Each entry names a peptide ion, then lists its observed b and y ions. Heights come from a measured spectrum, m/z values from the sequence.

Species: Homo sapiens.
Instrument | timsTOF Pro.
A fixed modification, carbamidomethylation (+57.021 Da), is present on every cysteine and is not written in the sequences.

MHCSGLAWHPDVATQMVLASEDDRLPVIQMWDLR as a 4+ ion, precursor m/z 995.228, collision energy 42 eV
269.107:64 "b2", 288.203:78 "y2",
429.137:79 "b3", 516.169:43 "b4",
540.729:63 "b9 2+", 579.310:25 "y9 2+",
646.769:85 "b11 2+", 696.303:27 "b12 2+",
713.903:46 "y11 2+", 731.821:21 "b13 2+",
757.312:40 "b7", 771.417:52 "y12 2+",
782.345:100 "b14 2+", 846.375:63 "b15 2+",
911.895:43 "b16 2+", 936.967:21 "y15 2+",
943.391:24 "b8", 961.492:25 "y7",
972.486:22 "y16 2+", 1017.971:48 "b18 2+",
1029.028:24 "y17 2+", 1078.562:20 "y18 2+",
1097.005:19 "b20 2+", 1219.040:30 "b22 2+",
1258.635:18 "y21 2+", 1276.554:33 "b23 2+",
1292.530:35 "b11", 1449.728:9 "y25 2+"

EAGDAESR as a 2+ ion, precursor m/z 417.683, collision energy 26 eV
262.151:18 "y2", 391.194:33 "y3",
444.173:9 "b5", 462.231:19 "y4",
577.258:31 "y5", 634.279:100 "y6",
705.316:19 "y7"

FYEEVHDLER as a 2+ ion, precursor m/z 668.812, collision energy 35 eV
304.162:4 "y2", 311.139:26 "b2",
417.246:35 "y3", 440.182:21 "b3",
532.273:35 "y4", 569.224:21 "b4",
668.293:7 "b5", 669.331:100 "y5",
768.400:40 "y6", 805.352:3 "b6",
897.442:35 "y7", 920.378:5 "b7",
1026.485:36 "y8", 1033.463:2 "b8",
1162.505:1 "b9", 1189.548:5 "y9"

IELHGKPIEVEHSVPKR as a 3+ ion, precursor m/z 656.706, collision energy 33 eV
243.134:65 "b2", 362.217:84 "y6 2+",
400.267:100 "y3", 499.335:24 "y4",
509.290:45 "b9 2+", 550.298:13 "b5",
586.367:46 "y5", 623.346:74 "b11 2+",
645.862:69 "y11 2+", 678.393:70 "b6",
691.875:58 "b12 2+", 723.426:11 "y6",
738.420:99 "y13 2+", 806.950:11 "y14 2+",
852.469:36 "y7", 951.537:44 "y8",
1245.684:22 "b11"

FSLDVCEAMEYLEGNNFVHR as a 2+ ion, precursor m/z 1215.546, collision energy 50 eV
235.108:80 "b2", 312.178:66 "y2",
411.246:58 "y3", 463.219:100 "b4",
562.287:17 "b5", 843.422:66 "y7",
972.465:54 "y8", 1085.549:61 "y9",
1182.481:78 "b10", 1248.612:54 "y10",
1377.655:20 "y11"

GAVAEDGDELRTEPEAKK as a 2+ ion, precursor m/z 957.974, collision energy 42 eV
275.208:76 "y2", 346.245:69 "y3",
572.340:11 "y5", 715.289:12 "b8",
802.430:26 "y7", 844.332:13 "b9",
957.416:100 "b10", 1071.616:23 "y9",
1343.607:15 "b13", 1440.660:11 "b14"

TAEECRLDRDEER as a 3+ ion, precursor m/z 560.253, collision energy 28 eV
302.135:82 "b3", 304.162:85 "y2",
352.670:100 "y5 2+", 431.177:17 "b4",
433.204:18 "y3", 466.725:60 "y7 2+",
548.231:92 "y4", 624.791:87 "y9 2+",
688.299:80 "b11 2+", 689.312:65 "y10 2+",
975.420:65 "b8"